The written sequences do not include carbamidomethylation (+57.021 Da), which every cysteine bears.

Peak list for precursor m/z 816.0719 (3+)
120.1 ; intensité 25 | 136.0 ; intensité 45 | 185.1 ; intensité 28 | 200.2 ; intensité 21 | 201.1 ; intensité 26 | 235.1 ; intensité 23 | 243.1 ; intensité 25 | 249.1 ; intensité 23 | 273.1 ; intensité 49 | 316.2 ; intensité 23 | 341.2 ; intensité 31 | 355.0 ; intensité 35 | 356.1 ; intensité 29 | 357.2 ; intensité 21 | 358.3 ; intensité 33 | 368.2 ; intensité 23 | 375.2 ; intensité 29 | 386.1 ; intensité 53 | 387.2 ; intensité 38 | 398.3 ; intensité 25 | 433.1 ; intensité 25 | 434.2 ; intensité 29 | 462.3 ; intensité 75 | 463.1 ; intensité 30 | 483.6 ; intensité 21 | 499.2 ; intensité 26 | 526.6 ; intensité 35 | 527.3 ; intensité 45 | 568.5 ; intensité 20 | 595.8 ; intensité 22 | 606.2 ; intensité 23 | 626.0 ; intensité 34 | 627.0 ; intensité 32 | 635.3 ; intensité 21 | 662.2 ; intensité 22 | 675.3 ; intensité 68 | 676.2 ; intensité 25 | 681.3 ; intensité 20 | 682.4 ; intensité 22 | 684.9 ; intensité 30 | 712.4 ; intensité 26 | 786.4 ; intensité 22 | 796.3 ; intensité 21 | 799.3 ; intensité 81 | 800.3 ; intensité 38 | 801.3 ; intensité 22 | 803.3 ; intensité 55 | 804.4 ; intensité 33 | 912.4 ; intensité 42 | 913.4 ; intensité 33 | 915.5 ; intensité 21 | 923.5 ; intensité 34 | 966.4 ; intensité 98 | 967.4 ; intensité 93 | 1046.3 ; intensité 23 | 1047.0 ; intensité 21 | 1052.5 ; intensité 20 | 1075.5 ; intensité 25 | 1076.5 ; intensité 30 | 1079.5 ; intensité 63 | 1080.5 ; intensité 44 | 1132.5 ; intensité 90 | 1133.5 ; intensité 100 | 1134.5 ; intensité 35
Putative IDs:
1) HPVVTFNQETDVIYQNVSAER (confidence 99%)
Monoisotopic mass: 2445.1925 Da
Error: +0.6 ppm
Matched intensity: 35%
Cleavages seen: 12 of 20
Protein: Glucose-6-phosphate 1-epimerase (YMR099C, Q03161)
Protein positions: 193-213
Residues whose order the peaks leave open: H1-P2, T5-F6, T10-V12, N16-V17, A19-R21
Peaks accounted for:
120.1 imm. F
136.0 imm. Y
235.1 b2
316.2 b3-H2O
341.2 b6^2+
375.2 y3
398.3 b7^2+
433.1 b4
462.3 y4
463.1 y4 isotope
675.3 y6
676.2 y6 isotope
681.3 b6
786.4 y7-NH3
803.3 y7
804.4 y7 isotope
923.5 b8
966.4 y8
1052.5 b9
1079.5 y9
1080.5 y9 isotope

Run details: The sample was prepared from Saccharomyces cerevisiae. Sample conditions: material: chromatin fraction. The digestion used trypsin. The instrument was Orbitrap Fusion, and the fragmentation method was HCD. Fragments were measured at unit resolution, so match them within 0.5 m/z.